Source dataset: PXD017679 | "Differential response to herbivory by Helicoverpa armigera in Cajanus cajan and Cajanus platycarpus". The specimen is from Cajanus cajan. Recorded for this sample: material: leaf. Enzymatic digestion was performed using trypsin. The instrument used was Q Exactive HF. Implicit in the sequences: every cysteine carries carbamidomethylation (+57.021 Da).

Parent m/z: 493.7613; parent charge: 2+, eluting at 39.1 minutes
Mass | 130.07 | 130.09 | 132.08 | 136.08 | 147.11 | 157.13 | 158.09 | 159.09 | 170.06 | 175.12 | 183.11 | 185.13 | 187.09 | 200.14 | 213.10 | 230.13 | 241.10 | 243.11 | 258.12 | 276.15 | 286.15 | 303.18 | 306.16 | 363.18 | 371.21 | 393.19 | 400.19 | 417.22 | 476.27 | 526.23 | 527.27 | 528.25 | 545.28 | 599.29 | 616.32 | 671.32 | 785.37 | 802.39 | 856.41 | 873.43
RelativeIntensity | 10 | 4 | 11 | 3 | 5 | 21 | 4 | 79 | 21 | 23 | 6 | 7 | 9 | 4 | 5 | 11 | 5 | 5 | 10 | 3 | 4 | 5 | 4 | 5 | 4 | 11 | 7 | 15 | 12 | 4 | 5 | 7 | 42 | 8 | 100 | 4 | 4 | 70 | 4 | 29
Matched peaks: [(175.12, "y1"), (303.18, "y2"), (417.22, "y3"), (545.28, "y4"), (616.32, "y5"), (802.39, "y6"), (873.43, "y7"), (185.13, "b2"), (371.21, "b3"), (158.09, "y1-NH3"), (286.15, "y2-NH3"), (400.19, "y3-NH3"), (527.27, "y4-H2O"), (528.25, "y4-NH3"), (599.29, "y5-NH3"), (785.37, "y6-NH3"), (393.19, "y6-NH3 2+"), (856.41, "y7-NH3"), (157.13, "a2"), (230.13, "AW-CO internal"), (243.11, "QN internal"), (258.12, "AW internal"), (159.09, "Imm-W")]
ID: LAWAQNQR
ID confidence: 0.99
Lower-ranked matches: -
PTMs: none; Formula: C43H67N15O12; Theoretical neutral mass: 985.5094 Da; Precursor error: -1.3 ppm; Share of listed intensity explained: 81%; Cleavages seen: 7 of 7; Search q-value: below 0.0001; Protein match: hydroxyacylglutathione hydrolase (KK1_005352, A0A151U099); Location: 160-167; Organism: Cajanus cajan; Measured neutral mass: 985.508 Da